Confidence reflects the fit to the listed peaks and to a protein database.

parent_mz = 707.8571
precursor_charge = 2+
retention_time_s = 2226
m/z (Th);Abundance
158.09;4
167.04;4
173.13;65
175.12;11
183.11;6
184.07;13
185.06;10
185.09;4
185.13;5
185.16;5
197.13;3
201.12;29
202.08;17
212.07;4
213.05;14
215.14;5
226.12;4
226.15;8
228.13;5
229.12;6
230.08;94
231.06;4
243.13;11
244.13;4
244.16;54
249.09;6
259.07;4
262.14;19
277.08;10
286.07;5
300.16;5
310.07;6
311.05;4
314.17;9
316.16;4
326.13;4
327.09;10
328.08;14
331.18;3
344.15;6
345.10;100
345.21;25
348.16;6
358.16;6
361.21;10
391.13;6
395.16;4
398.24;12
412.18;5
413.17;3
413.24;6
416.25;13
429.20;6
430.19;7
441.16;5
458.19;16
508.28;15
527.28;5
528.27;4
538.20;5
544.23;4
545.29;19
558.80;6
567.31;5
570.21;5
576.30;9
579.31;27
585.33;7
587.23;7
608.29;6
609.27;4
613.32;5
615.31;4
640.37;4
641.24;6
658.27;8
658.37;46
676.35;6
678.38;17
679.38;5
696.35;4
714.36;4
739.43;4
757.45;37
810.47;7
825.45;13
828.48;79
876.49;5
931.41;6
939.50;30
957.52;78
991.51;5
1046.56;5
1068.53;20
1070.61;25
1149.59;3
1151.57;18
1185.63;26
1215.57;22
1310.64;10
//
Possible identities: {"NDDLEAVLEATPK": "99%"}
Monoisotopic mass: 1413.6987 Da
Mass error: +0.6 ppm
Share of listed intensity explained: 60%
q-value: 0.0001
Peak labels: 202.08 -> a2, 212.07 -> b2-H2O, 213.05 -> b2-NH3, 215.14 -> internal-LE-CO, 226.15 -> y2-H2O, 229.12 -> internal-DL, 230.08 -> b2, 231.06 -> internal-DD, 243.13 -> internal-LE, 244.16 -> y2, 300.16 -> internal-EAV, 314.17 -> internal-LEA, 327.09 -> b3-H2O, 328.08 -> b3-NH3, 344.15 -> internal-DDL, 345.10 -> b3, 345.21 -> y3, 358.16 -> internal-DLE, 398.24 -> y4-H2O, 413.24 -> internal-LEAV, 416.25 -> y4, 429.20 -> internal-DLEA, 430.19 -> a4, 441.16 -> b4-NH3, 458.19 -> b4, 527.28 -> y5-H2O, 528.27 -> y5-NH3, 545.29 -> y5, 570.21 -> b5-NH3, 587.23 -> b5, 640.37 -> y6-H2O, 641.24 -> b6-NH3, 658.27 -> b6, 658.37 -> y6, 739.43 -> y7-H2O, 757.45 -> y7, 810.47 -> y8-H2O, 828.48 -> y8, 957.52 -> y9, 1070.61 -> y10, 1185.63 -> y11
Likely co-fragmented peptide: TVM[+15.9949]ENFVAFVDK (2+, m/z 708.35): 201.12 -> b2, 262.14 -> y2, 348.16 -> b3, 361.21 -> y3, 508.28 -> y4, 579.31 -> y5, 678.38 -> y6, 825.45 -> y7, 1068.53 -> y9, 1215.57 -> y10

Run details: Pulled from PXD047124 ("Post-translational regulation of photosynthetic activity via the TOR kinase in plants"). The biological material was derived from Nicotiana benthamiana. Digestion was done with trypsin. Run on Q Exactive, fragmented with HCD.